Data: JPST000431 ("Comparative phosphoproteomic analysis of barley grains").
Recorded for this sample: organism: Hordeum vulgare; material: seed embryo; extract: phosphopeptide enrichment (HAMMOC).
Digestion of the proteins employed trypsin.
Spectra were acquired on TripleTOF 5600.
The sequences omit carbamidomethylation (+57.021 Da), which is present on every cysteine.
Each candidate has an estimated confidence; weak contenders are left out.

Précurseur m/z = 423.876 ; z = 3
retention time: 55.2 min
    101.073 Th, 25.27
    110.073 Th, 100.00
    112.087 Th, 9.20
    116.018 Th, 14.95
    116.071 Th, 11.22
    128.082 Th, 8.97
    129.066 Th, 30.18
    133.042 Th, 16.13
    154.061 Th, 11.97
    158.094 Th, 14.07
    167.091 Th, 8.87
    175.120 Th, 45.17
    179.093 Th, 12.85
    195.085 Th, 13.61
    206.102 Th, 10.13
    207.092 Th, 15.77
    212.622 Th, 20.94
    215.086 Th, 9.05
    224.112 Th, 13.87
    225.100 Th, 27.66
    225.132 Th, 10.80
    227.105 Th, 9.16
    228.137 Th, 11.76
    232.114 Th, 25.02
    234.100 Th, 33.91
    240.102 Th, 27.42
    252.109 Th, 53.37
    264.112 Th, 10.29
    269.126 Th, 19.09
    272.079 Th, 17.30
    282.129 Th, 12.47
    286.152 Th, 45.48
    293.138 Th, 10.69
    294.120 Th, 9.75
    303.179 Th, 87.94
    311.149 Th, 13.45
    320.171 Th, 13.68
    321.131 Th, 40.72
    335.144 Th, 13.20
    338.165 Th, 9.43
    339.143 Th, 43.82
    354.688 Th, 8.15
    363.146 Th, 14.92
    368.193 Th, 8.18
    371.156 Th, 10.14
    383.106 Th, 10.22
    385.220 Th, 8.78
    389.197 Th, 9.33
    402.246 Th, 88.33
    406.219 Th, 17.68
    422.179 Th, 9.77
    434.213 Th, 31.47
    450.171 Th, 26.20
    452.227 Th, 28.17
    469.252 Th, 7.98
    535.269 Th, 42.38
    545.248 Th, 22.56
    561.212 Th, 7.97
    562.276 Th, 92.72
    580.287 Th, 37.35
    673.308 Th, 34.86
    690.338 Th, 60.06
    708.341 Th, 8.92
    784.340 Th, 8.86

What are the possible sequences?
GGHSLQQCVQR
Confidence: secure

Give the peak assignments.
175.120 y1 | 303.179 y2 | 402.246 y3 | 562.276 y4 | 690.338 y5 | 252.109 b3 | 339.143 b4 | 452.227 b5 | 580.287 b6 | 708.341 b7 | 158.094 y1-NH3 | 286.152 y2-NH3 | 385.220 y3-NH3 | 545.248 y4-NH3 | 673.308 y5-NH3 | 234.100 b3-H2O | 321.131 b4-H2O | 434.213 b5-H2O | 282.129 b6-NH3^2 | 224.112 a3 | 311.149 a4 | 225.100 internal HS | 228.137 internal VQ | 110.073 immonium H | 112.087 immonium R-NH3 | 133.042 immonium C(cam)

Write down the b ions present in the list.
b3, b4, b5, b6 and b7.